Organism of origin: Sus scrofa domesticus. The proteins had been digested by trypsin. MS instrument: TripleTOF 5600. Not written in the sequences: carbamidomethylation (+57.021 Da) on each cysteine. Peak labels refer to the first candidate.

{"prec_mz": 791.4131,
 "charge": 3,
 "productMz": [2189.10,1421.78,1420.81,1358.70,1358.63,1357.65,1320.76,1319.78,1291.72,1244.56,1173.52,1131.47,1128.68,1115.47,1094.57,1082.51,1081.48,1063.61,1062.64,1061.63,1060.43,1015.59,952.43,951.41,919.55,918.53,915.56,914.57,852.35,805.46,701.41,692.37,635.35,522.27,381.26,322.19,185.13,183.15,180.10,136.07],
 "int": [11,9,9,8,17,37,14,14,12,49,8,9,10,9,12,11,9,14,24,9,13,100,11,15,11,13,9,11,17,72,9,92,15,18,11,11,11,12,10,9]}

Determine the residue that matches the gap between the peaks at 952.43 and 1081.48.
Peak-to-peak difference 129.05; matches glutamate (E), residue mass 129.04.

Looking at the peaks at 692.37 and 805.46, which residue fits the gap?
Difference 113.09, in line with leucine or isoleucine (L/I) (residue mass 113.08).

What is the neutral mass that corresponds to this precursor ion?
(m/z − 1.00728) × 3 = 2371.217 Da.

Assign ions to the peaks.
y(2) (322.19), y(4) (522.27), y(5) (635.35), y(6) (692.37), y(7) (805.46), y(8) (918.53), y(9) (1015.59), y(10) (1128.68), y(11) (1291.72), y(12) (1420.81), y(19)++ (1094.57), b(2) (185.13), b(9) (952.43), b(10) (1081.48), b(11) (1244.56), b(12) (1357.65), Imm-Y (136.07)

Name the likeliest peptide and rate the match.
IANDSSLNHEYLPILGLAEFR
Confidence: 0.99

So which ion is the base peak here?
The signal at m/z 1015.59 is annotated y(9): the last 9 residues (PILGLAEFR), charge 1+.